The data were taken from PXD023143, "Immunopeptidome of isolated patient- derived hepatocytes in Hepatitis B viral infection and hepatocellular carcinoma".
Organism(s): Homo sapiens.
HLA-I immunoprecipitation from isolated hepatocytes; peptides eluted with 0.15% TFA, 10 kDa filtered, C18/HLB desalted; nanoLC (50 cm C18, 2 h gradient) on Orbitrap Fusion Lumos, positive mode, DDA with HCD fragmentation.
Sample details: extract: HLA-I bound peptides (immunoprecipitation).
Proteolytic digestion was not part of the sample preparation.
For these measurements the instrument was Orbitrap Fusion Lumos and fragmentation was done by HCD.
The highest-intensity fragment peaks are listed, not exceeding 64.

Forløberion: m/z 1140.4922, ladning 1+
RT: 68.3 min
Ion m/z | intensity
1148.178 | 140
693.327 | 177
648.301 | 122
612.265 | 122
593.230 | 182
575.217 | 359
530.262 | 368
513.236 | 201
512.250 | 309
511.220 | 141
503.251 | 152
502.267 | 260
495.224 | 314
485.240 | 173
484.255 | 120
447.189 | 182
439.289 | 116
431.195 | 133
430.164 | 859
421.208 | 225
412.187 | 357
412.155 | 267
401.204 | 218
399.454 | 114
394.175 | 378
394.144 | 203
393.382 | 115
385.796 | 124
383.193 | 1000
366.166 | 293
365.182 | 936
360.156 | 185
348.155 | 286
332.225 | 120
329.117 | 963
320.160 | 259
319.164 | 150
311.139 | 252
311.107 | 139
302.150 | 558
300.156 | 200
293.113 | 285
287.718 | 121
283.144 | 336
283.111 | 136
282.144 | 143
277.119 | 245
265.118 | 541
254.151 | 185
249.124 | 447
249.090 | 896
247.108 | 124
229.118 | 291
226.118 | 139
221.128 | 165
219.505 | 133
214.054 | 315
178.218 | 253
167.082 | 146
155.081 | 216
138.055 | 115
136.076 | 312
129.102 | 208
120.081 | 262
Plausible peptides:
- EVATFYTM[Oxidation]Y - 99%
Mods: oxidation on M8
Mass error: +0.4 ppm
Intensity explained: 46%
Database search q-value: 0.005
Protein: NADH dehydrogenase [ubiquinone] flavoprotein 2, mitochondrial (NDUFV2, P19404)
Protein positions: 114-122
Species: Homo sapiens
Stretches of unproven order: E1-V2, M8-Y9
Assigned peaks: 120.08: Imm-F | 136.08: Imm-Y | 229.12: b2 | 265.12: y2-64 | 300.16: b3 | 302.15: internal ATF-18 | 311.11: y2-18 | 320.16: internal ATF | 329.12: y2 | 366.17: y3-64 | 383.19: b4-18 | 394.18: internal TFY-18 | 401.20: b4 | 412.16: y3-18 | 412.19: internal TFY | 430.16: y3 | 513.24: internal TFYT | 530.26: b5-18 | 575.22: y4-18 | 593.23: y4 | 693.33: b6-18